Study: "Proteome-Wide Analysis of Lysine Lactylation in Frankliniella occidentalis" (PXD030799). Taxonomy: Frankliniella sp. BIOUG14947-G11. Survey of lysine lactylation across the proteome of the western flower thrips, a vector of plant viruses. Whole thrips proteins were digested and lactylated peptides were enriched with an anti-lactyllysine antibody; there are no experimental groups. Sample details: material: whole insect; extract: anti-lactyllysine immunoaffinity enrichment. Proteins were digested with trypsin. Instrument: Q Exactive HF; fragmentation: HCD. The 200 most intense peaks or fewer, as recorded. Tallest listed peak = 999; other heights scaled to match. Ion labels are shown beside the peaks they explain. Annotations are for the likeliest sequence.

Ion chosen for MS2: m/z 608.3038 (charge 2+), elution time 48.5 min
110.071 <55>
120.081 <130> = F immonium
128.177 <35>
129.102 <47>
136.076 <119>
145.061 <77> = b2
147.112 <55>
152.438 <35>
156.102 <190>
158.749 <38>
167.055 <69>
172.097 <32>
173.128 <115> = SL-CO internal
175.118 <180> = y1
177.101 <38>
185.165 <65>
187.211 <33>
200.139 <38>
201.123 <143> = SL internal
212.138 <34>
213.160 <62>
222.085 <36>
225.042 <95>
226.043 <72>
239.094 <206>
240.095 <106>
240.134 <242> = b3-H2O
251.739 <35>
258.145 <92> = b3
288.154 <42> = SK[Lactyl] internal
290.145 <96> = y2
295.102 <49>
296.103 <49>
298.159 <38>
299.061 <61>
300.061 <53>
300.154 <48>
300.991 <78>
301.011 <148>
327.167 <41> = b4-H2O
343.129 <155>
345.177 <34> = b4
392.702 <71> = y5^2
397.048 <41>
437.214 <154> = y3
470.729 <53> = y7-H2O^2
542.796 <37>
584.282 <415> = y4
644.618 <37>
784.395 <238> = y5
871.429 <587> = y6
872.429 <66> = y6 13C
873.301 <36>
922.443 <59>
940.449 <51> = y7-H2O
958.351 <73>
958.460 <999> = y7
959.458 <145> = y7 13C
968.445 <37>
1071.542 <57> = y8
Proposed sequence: GSLSSK[Lactyl]FFDR, very likely
Elemental formula: C54H82N14O18
Precursor mass error: -0.1 ppm
Matched intensity: 62%
Backbone bonds with an ion: 8 of 9
Neutral mass: 1214.593 Da